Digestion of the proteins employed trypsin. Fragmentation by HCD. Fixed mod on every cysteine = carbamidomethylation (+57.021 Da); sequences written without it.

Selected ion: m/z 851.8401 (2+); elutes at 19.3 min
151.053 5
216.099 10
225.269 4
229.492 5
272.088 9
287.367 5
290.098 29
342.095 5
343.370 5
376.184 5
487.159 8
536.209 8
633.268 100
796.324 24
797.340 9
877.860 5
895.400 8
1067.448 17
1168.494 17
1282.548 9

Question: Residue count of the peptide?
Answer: 15 residues in total.

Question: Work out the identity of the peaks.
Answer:
216.099	internal NT
272.088	b_3-H2O
290.098	b_3
376.184	y_3
487.159	internal PCND
536.209	y_4
633.268	y_5
796.324	y_6
895.400	y_7
1067.448	y_9
1168.494	y_10
1282.548	y_11

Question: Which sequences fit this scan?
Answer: SSDMNTGDVYPCNDK 0.99

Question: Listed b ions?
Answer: b3.

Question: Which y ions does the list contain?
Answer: y3, y4, y5, y6, y7, y9, y10 and y11.